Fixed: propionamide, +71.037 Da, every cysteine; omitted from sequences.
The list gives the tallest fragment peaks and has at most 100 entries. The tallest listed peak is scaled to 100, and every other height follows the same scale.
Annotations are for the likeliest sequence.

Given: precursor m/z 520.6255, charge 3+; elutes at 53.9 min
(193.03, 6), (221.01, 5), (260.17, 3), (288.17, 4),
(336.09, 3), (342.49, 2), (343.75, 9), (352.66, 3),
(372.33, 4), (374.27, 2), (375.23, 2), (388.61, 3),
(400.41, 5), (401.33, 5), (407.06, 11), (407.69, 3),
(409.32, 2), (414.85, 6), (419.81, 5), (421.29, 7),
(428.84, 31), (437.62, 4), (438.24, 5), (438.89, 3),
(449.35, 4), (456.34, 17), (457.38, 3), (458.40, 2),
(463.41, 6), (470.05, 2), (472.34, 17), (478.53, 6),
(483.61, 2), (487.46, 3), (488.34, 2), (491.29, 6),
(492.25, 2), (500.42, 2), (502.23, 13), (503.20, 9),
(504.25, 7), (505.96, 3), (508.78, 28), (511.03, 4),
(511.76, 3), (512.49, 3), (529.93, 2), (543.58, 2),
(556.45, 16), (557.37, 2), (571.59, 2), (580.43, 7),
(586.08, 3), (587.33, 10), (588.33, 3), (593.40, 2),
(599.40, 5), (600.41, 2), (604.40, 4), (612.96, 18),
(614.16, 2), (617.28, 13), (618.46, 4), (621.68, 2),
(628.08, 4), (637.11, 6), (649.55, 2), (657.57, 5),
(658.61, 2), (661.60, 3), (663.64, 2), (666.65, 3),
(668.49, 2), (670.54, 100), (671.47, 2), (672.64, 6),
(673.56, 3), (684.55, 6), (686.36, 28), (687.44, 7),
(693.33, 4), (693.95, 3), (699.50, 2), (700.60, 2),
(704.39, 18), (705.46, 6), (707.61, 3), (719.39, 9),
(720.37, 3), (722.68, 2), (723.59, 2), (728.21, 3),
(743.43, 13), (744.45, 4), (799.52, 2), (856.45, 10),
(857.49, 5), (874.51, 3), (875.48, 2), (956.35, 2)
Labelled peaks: 288.17 -> y2 +LR, 502.23 -> y4 +TI, 617.28 -> y5 +D, 704.39 -> y6 +S, 874.51 -> y8 +GL, 686.36 -> b6, 343.75 -> b6++, 743.43 -> b7 +G, 856.45 -> b8 +L, 428.84 -> b8++, 472.34 -> b9++ +S, 587.33 -> b5 or y11++, 618.46 -> y5 13C, 705.46 -> y6 13C, 744.45 -> b7 13C, 875.48 -> y8 13C
Shortlist:
1. KEESLVGLSDTILR	99%
Modifications: none
Calculated monoisotopic mass: 1558.8566 Da
Share of listed intensity explained: 28%
Bond coverage: 6 of 13
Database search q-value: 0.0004
Observed mass: 1558.855 Da
Order not shown by the fragments: K1-V6, T11-I12, L13-R14

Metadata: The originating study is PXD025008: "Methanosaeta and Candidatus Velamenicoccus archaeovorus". The sample: run type: fraction series; organism: Methanosaeta and Candidatus Velamenicoccus archaeovorus (enrichment culture); material: cells; medium: methanogenic medium with limonene as carbon source; fraction: gel slice 10. Proteolytic enzyme: trypsin. Instrument used: LTQ Orbitrap Velos. Fragmentation used: CID. Fragment m/z values are accurate only to about 0.5.